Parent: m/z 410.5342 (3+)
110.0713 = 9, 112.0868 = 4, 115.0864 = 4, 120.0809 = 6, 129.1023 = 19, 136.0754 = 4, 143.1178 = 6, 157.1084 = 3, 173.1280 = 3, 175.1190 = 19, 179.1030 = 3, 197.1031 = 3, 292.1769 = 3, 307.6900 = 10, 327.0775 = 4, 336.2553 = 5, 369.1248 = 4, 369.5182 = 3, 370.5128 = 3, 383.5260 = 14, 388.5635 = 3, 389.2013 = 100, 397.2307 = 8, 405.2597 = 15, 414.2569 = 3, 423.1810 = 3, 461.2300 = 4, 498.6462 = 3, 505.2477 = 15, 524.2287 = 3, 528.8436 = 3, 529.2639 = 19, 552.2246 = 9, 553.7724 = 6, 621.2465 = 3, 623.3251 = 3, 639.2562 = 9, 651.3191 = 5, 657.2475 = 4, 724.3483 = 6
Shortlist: {"RYCESIM[+15.9949]RR": "firm, 99%"}
Modifications: oxidation on M7; Theoretical neutral mass: 1228.5805 Da; Precursor error: +0.2 ppm; Bonds covered: 4 of 8; Organism: Homo sapiens; Measured neutral mass: 1228.581 Da; Stretches of unproven order: R1-C3, I6-R8
Peak identities:
imm. R-NH3: 112.09
imm. Y: 136.08
y1-H2O: 157.11
y1: 175.12
a2: 292.18
precursor-CH4SO+++: 389.20
y3-CH4SO: 414.26
b3: 423.18
y3-NH3: 461.23
a4: 524.23
b4: 552.22
b5-H2O: 621.25
b5: 639.26

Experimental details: Sample organism: Homo sapiens. The experiment did not involve protease digestion of the sample. Fragmentation: HCD; instrument: Orbitrap Fusion Lumos.